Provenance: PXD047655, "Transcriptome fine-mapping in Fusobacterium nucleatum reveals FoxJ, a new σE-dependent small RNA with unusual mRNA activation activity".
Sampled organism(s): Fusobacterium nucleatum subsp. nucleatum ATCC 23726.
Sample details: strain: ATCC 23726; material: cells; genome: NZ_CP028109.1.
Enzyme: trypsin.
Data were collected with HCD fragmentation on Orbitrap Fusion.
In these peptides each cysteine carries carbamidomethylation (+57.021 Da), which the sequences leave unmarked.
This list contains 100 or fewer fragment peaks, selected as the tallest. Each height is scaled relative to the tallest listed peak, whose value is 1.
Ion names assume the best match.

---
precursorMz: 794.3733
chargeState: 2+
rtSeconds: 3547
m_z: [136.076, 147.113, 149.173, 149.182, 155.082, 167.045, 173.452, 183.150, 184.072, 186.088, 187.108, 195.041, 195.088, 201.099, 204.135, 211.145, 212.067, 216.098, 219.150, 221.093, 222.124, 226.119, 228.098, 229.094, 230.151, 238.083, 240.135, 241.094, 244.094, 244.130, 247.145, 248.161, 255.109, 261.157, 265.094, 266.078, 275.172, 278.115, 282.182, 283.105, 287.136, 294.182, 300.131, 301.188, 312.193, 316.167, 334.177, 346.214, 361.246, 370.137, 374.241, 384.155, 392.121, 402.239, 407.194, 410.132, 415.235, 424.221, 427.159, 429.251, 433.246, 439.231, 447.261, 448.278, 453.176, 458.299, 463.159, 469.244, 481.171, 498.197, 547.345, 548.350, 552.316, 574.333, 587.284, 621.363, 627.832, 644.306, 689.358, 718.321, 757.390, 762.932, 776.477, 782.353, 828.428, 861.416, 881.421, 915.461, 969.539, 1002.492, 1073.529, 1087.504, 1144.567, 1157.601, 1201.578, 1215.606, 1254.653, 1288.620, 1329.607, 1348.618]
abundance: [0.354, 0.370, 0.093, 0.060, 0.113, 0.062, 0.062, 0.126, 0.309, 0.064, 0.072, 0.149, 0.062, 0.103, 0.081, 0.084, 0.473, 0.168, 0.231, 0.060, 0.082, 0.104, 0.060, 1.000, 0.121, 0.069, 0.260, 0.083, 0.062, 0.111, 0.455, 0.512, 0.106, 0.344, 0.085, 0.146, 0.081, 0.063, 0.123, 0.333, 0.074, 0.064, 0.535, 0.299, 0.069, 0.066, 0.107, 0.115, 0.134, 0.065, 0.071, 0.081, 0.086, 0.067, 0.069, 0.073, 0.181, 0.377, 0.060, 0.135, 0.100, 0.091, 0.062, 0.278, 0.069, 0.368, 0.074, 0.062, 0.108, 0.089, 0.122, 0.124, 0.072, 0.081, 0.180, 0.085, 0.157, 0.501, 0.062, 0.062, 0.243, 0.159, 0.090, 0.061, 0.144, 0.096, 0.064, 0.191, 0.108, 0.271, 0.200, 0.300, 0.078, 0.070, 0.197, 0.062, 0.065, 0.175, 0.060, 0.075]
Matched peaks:
147.113: y1 +K
261.157: y2 +N
424.221: y3 +Y
587.284: y4 +Y
644.306: y5 +G
757.390: y6 +L
828.428: y7 +A
915.461: y8 +S
1002.492: y9 +S
1073.529: y10 +A
1144.567: y11 +A
1201.578: y12 +G
1288.620: y13 +S
229.094: b2 +NN
300.131: b3 +A
244.130: y2-NH3
407.194: y3-NH3
212.067: b2-NH3
283.105: b3-NH3
370.137: b4-NH3
427.159: b5-NH3
498.197: b6-NH3
201.099: a2
186.088: internal NA
216.098: internal ASG
221.093: internal GY
278.115: internal YN
287.136: internal ASGA
334.177: internal LGY
384.155: internal GYY
136.076: Imm-Y
Candidates:
1. NNASGAASSALGYYNK (99%)
Molecular formula: C67H102N20O25
Calculated monoisotopic mass: 1586.7325 Da
Mass error: -0.3 ppm
Backbone bonds with an ion: 14 of 15
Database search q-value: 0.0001
From protein: Hep/Hag repeat protein (HMPREF0397_1721, D5RET6)
Order taken from the database: none